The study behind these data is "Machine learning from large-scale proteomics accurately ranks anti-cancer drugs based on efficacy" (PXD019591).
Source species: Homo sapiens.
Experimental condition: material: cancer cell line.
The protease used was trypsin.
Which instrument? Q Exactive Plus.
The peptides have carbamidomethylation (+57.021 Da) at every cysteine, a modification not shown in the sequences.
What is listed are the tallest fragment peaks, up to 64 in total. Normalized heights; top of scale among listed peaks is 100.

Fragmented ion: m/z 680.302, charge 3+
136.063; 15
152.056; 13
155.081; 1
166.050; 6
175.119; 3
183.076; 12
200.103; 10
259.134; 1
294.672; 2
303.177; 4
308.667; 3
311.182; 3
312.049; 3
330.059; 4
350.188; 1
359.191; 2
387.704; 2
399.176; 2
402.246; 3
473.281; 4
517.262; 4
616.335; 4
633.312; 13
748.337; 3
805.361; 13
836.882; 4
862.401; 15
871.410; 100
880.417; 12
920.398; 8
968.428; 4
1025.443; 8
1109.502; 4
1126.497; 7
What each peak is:
| m/z | ion |
|---|---|
| 175.119 | y1 |
| 359.191 | b3 |
| 517.262 | b5 |
| 259.134 | b5^2 |
| 616.335 | b6 |
| 308.667 | b6^2 |
Call: KTESAVS[Phospho]QM[Oxidation]QS[Phospho]VIELGR
Confidence: 90%
Protein match: Isoleucine--tRNA ligase, cytoplasmic (IARS1, P41252) | Measured neutral mass: 2037.884 Da